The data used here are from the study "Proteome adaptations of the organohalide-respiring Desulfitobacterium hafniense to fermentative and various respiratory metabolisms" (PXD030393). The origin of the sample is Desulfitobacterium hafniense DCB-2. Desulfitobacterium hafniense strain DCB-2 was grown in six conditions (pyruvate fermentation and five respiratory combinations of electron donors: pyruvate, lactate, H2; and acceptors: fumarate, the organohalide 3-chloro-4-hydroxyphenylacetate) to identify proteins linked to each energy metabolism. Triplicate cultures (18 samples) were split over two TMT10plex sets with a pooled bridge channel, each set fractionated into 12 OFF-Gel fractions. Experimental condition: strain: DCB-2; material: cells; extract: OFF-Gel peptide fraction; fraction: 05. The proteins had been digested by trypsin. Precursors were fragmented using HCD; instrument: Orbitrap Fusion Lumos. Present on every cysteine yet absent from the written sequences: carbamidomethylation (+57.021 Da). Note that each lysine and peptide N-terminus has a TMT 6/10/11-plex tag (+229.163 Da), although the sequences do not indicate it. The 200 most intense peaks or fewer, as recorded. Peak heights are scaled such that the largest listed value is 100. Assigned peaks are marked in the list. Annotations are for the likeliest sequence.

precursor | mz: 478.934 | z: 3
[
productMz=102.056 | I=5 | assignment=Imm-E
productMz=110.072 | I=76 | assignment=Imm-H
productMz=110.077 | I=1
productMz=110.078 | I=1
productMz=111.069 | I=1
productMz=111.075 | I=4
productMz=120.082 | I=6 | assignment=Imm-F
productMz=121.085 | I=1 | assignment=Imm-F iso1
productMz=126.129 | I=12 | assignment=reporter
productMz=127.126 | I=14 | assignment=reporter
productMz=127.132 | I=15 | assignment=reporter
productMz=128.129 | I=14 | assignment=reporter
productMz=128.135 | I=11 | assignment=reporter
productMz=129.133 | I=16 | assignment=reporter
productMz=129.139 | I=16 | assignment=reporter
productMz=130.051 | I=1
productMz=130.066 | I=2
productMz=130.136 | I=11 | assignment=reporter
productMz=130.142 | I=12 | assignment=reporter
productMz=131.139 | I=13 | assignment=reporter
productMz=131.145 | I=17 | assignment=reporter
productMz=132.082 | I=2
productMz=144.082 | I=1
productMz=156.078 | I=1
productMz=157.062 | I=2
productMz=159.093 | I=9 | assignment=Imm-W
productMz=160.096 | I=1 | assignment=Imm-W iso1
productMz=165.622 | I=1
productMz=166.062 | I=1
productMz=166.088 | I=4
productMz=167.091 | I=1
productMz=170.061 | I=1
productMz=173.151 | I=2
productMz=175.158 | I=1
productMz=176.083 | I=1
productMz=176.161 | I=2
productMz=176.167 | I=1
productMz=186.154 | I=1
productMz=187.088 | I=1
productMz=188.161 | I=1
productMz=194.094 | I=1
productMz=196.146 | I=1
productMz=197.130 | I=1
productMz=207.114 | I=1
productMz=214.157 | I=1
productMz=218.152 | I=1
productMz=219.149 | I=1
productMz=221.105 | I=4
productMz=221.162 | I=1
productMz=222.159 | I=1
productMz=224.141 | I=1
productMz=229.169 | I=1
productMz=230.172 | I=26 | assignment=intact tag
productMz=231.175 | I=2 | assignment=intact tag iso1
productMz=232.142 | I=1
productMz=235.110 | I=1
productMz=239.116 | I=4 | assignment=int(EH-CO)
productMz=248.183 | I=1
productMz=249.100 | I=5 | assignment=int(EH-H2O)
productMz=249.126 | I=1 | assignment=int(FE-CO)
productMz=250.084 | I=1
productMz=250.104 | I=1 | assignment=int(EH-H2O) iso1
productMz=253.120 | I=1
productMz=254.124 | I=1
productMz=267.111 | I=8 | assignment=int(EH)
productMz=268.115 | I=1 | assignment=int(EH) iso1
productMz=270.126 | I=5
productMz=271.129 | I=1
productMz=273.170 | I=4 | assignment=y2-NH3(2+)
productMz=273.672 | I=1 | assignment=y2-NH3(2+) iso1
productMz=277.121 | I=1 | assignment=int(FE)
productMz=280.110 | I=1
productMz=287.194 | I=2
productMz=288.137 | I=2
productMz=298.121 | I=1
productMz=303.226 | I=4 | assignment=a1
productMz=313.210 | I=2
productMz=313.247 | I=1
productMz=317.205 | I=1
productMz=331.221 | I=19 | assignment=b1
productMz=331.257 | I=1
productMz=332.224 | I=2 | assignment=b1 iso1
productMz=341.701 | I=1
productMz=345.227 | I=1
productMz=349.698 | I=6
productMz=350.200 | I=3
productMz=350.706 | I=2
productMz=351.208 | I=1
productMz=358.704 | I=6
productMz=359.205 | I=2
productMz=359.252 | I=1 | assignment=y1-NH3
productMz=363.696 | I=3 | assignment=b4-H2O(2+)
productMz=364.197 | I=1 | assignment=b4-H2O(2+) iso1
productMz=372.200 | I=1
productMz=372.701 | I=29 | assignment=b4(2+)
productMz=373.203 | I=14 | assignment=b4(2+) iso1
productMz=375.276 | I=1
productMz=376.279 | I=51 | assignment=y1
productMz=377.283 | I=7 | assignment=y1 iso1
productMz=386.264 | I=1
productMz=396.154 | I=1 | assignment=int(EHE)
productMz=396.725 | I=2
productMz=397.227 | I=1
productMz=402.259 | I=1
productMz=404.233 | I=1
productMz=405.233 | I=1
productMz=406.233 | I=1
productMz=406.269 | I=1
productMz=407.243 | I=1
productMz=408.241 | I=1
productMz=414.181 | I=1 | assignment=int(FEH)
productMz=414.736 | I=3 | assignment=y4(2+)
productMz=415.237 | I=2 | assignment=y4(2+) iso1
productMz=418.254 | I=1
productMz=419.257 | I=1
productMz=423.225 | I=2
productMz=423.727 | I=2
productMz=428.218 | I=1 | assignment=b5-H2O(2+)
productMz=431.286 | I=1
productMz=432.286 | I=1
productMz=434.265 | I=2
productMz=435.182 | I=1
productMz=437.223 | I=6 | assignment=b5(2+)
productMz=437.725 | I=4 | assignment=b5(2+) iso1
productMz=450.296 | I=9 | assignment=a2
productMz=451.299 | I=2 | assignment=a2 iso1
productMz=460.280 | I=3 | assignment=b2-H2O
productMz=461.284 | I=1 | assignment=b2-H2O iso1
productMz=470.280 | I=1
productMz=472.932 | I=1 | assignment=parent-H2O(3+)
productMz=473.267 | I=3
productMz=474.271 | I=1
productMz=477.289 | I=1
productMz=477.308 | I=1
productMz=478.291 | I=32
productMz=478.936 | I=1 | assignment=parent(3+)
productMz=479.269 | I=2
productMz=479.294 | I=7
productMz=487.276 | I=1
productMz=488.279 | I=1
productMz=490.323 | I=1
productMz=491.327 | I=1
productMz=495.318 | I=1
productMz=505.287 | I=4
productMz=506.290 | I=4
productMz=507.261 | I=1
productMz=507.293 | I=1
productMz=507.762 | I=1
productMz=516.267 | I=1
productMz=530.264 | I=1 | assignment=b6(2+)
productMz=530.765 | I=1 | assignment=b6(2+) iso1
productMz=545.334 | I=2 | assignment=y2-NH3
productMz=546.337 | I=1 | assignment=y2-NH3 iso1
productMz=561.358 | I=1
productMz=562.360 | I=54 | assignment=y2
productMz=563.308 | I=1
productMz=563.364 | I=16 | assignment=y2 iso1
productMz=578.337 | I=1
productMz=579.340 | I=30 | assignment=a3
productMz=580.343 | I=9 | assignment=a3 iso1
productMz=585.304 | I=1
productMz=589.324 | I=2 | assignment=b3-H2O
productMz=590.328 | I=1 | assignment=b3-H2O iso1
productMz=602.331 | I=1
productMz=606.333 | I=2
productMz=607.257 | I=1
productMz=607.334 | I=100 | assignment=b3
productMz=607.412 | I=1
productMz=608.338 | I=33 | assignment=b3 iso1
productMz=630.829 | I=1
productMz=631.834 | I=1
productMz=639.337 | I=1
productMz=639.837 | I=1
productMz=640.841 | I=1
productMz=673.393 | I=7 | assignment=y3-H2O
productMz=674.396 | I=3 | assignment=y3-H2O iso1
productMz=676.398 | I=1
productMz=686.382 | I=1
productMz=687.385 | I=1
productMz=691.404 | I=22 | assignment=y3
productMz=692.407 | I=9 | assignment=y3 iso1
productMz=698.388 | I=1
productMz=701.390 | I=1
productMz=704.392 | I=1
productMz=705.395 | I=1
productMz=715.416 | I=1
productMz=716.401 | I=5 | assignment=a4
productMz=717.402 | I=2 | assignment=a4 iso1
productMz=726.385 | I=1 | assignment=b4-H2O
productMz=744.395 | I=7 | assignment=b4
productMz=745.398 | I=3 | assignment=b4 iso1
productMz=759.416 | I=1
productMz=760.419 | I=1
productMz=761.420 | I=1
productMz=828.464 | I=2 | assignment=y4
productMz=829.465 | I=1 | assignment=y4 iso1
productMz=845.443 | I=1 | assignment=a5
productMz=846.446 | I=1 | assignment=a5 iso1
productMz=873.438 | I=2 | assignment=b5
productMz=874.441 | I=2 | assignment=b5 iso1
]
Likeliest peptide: TFEHEWK
Reliability: secure
Formula: C62[13C]8H101N13[15N]2O17
Backbone bonds with an ion: 5 of 6
Source protein: Na(+)/H(+) antiporter NhaA (nhaA, B8FPI3)
Location: 257-263
Species: Desulfitobacterium hafniense